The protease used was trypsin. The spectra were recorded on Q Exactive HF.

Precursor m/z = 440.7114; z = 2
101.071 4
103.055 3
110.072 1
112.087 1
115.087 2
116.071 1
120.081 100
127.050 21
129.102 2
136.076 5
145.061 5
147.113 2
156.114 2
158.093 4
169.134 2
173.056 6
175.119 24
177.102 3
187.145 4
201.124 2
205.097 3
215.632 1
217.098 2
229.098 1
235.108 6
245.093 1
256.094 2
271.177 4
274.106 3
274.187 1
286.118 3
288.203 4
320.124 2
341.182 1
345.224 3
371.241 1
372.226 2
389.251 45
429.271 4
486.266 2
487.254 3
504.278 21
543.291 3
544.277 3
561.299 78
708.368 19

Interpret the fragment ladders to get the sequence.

A precursor at m/z 440.7114 with charge 2+ means a neutral mass of 879.408 Da.

y ladder, read from the C-terminal end, beginning with water plus a proton (19.018):
y1 175.119: +156.101 = R
y2 288.203: +113.084 = L/I
y3 389.251: +101.048 = T
y4 504.278: +115.027 = D
y5 561.299: +57.021 = G
y6 708.368: +147.069 = F
MH+ minus the last y ion: 172.05 = a gap that could be D + G

From a start of one proton (1.007), the b ions read from the N-terminal end:
b2 173.056: +172.049 = a gap that could be D + G
b3 320.124: +147.068 = F

Reading, N- to C-terminus: [gap 172.049]FGDTLR (unresolved stretches are given as masses). L is written for L/I.

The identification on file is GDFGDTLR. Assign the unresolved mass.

172.049 Da is GD, whose residues add up to 172.048.
Peptide mass: 879.409 Da (calculated).

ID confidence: 99%
Annotation: immonium R-17 at 112.087, immonium F at 120.081, a2 at 145.061, y1-17 at 158.093, b2 at 173.056, y1 at 175.119, int(FG-28) at 177.102, int(FG) at 205.097, int(GDT-18) at 256.094, y2-17 at 271.177, int(GDT) at 274.106, y2 at 288.203, b3 at 320.124, y3-18 at 371.241, y3-17 at 372.226, y3 at 389.251, y4-18 at 486.266, y4-17 at 487.254, y4 at 504.278, y5-18 at 543.291, y5-17 at 544.277, y5 at 561.299, y6 at 708.368